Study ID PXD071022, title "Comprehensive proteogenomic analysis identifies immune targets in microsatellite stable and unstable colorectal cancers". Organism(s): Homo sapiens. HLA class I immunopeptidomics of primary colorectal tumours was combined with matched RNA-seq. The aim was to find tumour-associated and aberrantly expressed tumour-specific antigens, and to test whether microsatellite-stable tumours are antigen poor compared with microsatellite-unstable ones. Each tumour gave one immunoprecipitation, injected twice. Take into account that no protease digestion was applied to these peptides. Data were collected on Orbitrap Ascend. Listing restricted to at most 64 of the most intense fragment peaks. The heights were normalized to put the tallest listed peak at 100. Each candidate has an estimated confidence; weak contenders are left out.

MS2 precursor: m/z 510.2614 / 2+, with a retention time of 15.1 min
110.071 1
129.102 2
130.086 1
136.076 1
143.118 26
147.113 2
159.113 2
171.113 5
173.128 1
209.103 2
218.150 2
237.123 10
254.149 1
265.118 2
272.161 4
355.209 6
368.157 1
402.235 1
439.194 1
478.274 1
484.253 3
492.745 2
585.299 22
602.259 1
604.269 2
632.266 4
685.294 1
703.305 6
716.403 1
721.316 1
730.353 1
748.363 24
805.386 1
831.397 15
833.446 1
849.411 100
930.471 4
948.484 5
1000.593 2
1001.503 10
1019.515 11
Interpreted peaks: y(7) 849.41, a(2) 143.12, y(6) 748.36, y(5) 585.30, y(7)-H2O 831.40, precursor 1019.52, int(TY-CO) 237.12, y(3) 355.21, b(2) 171.11, y(8) 948.48, b(3) 272.16, y(8)-H2O 930.47, y(4) 484.25, y(2) 218.15, y(1)-H2O 129.10, int(TY) 265.12, int(HA) 209.10, y(1) 147.11, y(6)-H2O 730.35, y(1)-NH3 130.09, b(3)-H2O 254.15, imm. Y 136.08, imm. H 110.07, int(TEH) 368.16, int(TEHA) 439.19
Proposed sequence: AVTYTEHAK
Confidence: 99%
Next best: n/a
Modifications: none
Precursor mass error: -0.1 ppm
Matched intensity: 87%
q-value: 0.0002
Source protein: Histone H4 (H4C1, P62805)
Position in protein: 70-78
Measured neutral mass: 1018.508 Da
Order not shown by the fragments: none